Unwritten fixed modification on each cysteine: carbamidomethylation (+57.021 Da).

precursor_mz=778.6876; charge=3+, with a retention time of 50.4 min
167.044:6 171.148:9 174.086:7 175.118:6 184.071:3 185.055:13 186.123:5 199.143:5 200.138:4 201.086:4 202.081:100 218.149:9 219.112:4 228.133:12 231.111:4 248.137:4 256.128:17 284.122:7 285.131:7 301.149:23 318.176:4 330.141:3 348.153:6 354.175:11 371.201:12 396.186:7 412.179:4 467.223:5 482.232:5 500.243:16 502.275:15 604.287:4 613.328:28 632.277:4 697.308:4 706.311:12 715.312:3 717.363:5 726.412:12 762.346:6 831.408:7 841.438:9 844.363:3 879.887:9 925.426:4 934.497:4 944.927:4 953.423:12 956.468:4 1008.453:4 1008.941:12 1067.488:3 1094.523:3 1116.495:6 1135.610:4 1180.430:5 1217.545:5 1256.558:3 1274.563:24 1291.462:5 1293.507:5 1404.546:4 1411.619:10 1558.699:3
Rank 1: SNVQFAEFHGTCDDILEH[+15.9949]AK, very likely
Modified residues: oxidation on H18; Calculated monoisotopic mass: 2333.0383 Da; Bond coverage: 17 of 19; Protein match: NAD(P)-binding domain-containing protein (PTTT1_LOCUS31397, A0A8J9SAC1); Measured neutral mass: 2333.041 Da
Peaks accounted for:
| m/z | ion |
|---|---|
| 218.149 | y2 +AK |
| 371.201 | y3 +H[+15.9949] |
| 500.243 | y4 +E |
| 613.328 | y5 +L |
| 726.412 | y6 +I |
| 841.438 | y7 +D |
| 956.468 | y8 +D |
| 1116.495 | y9 +C |
| 1217.545 | y10 +T |
| 1274.563 | y11 +G |
| 1411.619 | y12 +H |
| 706.311 | y12^2 |
| 1558.699 | y13 +F |
| 844.363 | y14^2 +E |
| 879.887 | y15^2 +A |
| 953.423 | y16^2 +F |
| 202.081 | b2 +SN |
| 301.149 | b3 +V |
| 200.138 | y2-H2O |
| 354.175 | y3-NH3 |
| 482.232 | y4-H2O |
| 1256.558 | y11-H2O |
| 697.308 | y12-H2O^2 |
| 1008.453 | y17-H2O^2 |
| 1008.941 | y17-NH3^2 |
| 184.071 | b2-H2O |
| 185.055 | b2-NH3 |
| 284.122 | b3-NH3 |
| 412.179 | b4-NH3 |
| 174.086 | a2 |
| 201.086 | internal AE |
| 219.112 | internal FA |
| 228.133 | internal VQ |
| 285.131 | internal FH |
| 330.141 | internal FAE-H2O |
| 348.153 | internal FAE |
| 396.186 | internal LEH[+15.9949] |
| 467.223 | internal LEH[+15.9949]A |

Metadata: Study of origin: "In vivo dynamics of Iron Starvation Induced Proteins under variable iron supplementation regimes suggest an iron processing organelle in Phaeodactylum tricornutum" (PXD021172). Origin (species): Phaeodactylum tricornutum. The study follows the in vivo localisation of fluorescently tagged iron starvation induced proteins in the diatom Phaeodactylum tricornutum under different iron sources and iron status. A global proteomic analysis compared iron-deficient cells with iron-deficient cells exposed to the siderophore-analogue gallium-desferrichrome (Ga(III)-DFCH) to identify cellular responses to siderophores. Sample conditions: material: cells. Cleaved with trypsin. Recorded on Q Exactive Plus.